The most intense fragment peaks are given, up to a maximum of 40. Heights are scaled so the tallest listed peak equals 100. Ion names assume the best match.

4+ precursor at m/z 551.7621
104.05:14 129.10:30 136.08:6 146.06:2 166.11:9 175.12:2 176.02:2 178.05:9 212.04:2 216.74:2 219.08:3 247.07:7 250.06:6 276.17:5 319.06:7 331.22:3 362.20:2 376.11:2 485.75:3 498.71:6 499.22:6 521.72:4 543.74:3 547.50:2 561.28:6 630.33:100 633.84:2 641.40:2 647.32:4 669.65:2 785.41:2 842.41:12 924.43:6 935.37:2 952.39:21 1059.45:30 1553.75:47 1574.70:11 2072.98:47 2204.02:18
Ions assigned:
y1 +R 175.12
y2 +R 331.22
y2^2 166.11
y5 +PSD 630.33
y7 +PD 842.41
y8^2 +K 485.75
y13 1553.75
y14^3 +K 561.28
y17 +DEF 2072.98
b2 +MD 247.07
b3 +E 376.11
b13 1574.70
a2 219.08
precursor-NH3^4 547.50
precursor 2204.02
internal FK 276.17
imm(M) 104.05
Peptide: MDEFKPEDELKPDPSDRR
ID confidence: 99%
Mods: none
Chemical formula: C93H146N26O34S
Monoisotopic mass: 2203.0215 Da
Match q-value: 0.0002

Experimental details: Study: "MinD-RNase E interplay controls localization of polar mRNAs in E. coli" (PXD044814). Species: Escherichia coli. Experimental condition: strain: chi1488 (minicell-producing); material: minicells (cell poles); extract: anti-GFP pull-down of MS2-GFP-bound RNA, on-bead tryptic digest. The sample was digested using trypsin. MS instrument: Q Exactive Plus. Processing: isotope clusters collapsed and converted to charge 1; other peaks left as measured.